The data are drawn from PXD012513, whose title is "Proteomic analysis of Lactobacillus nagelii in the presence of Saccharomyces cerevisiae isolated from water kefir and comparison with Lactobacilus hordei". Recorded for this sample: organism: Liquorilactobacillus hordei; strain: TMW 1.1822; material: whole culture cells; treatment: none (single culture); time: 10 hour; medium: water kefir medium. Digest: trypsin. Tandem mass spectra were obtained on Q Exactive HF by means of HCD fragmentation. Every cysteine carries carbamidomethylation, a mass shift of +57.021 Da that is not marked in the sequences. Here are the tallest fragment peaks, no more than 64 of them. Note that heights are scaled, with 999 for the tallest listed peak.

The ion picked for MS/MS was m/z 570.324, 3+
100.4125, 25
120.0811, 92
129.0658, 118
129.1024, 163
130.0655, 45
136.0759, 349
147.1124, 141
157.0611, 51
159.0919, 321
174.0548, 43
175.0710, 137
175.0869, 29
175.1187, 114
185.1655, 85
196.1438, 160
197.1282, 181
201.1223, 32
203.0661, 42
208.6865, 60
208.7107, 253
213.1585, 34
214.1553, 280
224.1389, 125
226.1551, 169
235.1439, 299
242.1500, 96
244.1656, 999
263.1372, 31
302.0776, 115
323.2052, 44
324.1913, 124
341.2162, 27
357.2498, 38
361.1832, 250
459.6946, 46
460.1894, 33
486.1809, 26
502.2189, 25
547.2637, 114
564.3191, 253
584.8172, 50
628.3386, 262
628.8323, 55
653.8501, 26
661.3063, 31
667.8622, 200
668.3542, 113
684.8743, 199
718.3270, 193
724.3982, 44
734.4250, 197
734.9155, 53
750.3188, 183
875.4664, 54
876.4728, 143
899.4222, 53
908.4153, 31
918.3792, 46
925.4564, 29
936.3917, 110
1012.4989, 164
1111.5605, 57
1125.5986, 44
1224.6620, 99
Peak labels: 147.1124 is y1 +K, 244.1656 is y2 +P, 357.2498 is y3 +I, 584.8172 is y10^2, 628.3386 is y11^2 +S, 684.8743 is y12^2 +L, 734.4250 is y13^2 +V, 242.1500 is b2 +QI, 341.2162 is b3 +V, 129.1024 is y1-H2O, 226.1551 is y2-H2O, 224.1389 is b2-H2O, 323.2052 is b3-H2O, 324.1913 is b3-NH3, 667.8622 is b12-H2O^2, 668.3542 is b12-NH3^2, 724.3982 is b13-H2O^2, 214.1553 is a2, 564.3191 is precursor-H2O^3
Best candidate: QIVLSSDRLPNEIPK
Assignment confidence: 99%
Alternative assignments: none found
Modified residues: none | Share of listed intensity explained: 44% | Precursor neutral mass: 1707.950 Da | Residues the ladder does not order: Q1-I2, S6-E12